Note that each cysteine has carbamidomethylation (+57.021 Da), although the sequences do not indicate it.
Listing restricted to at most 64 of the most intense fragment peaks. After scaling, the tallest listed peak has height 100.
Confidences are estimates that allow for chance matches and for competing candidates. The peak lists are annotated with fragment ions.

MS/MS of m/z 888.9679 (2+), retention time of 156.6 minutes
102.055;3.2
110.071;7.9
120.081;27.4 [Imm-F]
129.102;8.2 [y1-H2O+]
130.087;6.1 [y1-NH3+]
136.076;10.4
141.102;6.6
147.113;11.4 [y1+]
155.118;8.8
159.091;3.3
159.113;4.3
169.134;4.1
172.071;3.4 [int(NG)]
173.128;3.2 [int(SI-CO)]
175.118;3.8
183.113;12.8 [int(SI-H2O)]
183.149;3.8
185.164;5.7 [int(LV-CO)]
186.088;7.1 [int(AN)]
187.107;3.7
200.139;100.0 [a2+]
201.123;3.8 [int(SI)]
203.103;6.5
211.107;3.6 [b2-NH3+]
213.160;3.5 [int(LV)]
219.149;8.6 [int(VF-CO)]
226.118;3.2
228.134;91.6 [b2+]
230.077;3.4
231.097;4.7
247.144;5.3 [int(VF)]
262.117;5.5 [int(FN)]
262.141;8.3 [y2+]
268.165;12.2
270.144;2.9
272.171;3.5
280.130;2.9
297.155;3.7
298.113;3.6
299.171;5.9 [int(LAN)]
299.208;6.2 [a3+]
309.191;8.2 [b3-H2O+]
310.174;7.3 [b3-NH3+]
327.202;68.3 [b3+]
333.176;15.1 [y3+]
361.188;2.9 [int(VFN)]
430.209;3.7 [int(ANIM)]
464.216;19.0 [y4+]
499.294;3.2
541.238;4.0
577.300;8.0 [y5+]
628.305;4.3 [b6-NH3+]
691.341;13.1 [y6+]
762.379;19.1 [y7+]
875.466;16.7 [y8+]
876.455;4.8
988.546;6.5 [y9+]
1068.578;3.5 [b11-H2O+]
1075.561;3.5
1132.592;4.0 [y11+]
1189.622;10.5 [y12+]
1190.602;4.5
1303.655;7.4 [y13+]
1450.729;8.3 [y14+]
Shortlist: {"NLVFNGGSILANIMADK": 0.99}
PTMs: none | Elemental formula: C78H129N21O24S | Monoisotopic mass: 1775.9240 Da | Mass error: -1.6 ppm | Share of listed intensity explained: 81% | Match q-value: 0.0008 | Protein: Actin-related protein 2 (DASC09_033370, A0AAV5QMI6)

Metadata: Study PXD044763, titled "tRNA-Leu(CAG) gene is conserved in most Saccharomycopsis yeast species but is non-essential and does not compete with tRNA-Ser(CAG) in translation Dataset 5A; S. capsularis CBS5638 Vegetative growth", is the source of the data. Derived from Saccharomycopsis capsularis. Recorded for this sample: strain: CBS5638; material: cells; time: 3 days (vegetative growth); medium: YPD agar. Proteins were proteolysed with trypsin. Instrument used: Q Exactive. Fragmentation used: HCD.